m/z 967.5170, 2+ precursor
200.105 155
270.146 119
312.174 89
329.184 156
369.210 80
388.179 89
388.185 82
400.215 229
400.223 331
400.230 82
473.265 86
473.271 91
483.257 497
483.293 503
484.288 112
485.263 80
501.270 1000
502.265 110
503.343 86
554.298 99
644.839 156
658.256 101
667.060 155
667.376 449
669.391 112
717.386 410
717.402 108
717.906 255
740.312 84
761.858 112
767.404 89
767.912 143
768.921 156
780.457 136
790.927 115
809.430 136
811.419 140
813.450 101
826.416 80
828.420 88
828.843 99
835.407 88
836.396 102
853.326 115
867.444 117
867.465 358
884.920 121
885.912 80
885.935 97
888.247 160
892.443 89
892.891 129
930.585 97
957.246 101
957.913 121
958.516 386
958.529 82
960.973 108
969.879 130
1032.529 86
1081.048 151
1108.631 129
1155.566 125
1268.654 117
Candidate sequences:
1. SIQATPASAQAQLPSPPAAK (prob. 90%)
Modified residues: none
Molecular formula: C84H140N24O28
Error: -3.8 ppm
Share of listed intensity explained: 48%
Cleavages seen: 7 of 19
Protein's organism: Mus musculus
Residues whose order the peaks leave open: S1-I2, P6-Q12, P14-S15, P16-K20
Peak labels: y5 (483.293), y7 +PS (667.376), y8 +L (780.457), y15++ (717.386), y16++ +T (767.912), y18++ +QA (867.465), b3 +SIQ (329.184), b4 +A (400.223), b5 +T (501.270), y4-NH3 (369.210), b5-H2O (483.257), b9-H2O (809.430), a5 (473.271), precursor-H2O++ (958.516), internal QA (200.105), internal ATP (270.146)

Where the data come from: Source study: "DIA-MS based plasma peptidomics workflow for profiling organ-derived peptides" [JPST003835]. The sample originates from Mus musculus. Sample details: material: muscle; extract: endogenous peptide extract. Undigested sample; no protease applied. Data acquired on timsTOF HT.